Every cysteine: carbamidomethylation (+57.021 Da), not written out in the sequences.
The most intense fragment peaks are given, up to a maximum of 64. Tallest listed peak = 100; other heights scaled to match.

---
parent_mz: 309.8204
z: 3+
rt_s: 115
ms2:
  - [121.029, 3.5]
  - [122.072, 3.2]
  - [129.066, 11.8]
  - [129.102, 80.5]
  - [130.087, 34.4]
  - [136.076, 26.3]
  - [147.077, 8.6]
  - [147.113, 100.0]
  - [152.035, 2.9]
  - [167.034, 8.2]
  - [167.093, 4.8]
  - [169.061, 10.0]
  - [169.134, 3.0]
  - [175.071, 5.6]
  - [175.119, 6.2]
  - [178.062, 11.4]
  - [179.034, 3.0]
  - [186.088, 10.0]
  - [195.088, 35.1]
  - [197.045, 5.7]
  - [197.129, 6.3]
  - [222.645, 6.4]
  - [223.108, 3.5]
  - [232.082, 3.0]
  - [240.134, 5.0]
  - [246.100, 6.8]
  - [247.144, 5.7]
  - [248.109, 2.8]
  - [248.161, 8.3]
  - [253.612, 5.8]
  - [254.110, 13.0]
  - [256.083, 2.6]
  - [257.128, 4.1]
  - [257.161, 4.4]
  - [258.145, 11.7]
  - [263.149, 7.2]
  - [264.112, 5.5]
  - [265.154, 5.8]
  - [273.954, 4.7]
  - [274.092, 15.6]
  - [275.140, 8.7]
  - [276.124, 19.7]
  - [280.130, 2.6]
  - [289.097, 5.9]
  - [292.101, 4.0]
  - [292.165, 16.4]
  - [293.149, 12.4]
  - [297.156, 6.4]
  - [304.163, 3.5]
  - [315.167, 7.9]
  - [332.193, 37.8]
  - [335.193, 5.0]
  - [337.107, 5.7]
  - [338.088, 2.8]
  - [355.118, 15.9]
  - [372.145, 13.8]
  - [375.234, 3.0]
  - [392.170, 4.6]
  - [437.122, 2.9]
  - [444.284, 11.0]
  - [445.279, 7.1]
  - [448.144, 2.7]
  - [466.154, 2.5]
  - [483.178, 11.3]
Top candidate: GHCQLGQK
Match probability: 0.98
Competing matches: nothing close
Molecular formula: C37H62N14O12S | Mass error: +0.1 ppm | Intensity explained: 52% | Bond coverage: 5 of 7 | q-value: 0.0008 | Source protein: Complement component C6 (C6, P13671) | Taxon: Homo sapiens | Observed mass: 926.439 Da | Order taken from the database: G1-H2, G6-Q7
Fragment annotation:
147.113,y1
332.193,y3
445.279,y4
195.088,b2
355.118,b3
178.062,b3(2+)
483.178,b4
129.102,y1-H2O
130.087,y1-NH3
257.161,y2-H2O
258.145,y2-NH3
315.167,y3-NH3
337.107,b3-H2O
466.154,b4-NH3
167.093,a2

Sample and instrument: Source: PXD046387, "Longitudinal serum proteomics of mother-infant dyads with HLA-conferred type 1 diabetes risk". The biological material was derived from Homo sapiens. Serum proteomes were profiled longitudinally in mother-infant dyads with HLA-conferred type 1 diabetes susceptibility, where infants were weaned to extensively hydrolyzed or regular infant formula. Maternal samples were taken in pregnancy, at delivery and postpartum, and infant samples from cord blood onward, to study feeding effects, dyad correlations and perinatal and age-related changes. Sample conditions: material: serum; clinical group: HLA-conferred type 1 diabetes risk; time: time of delivery. Proteolytic enzyme: trypsin. Fragmentation by HCD; spectra measured on Q Exactive HF.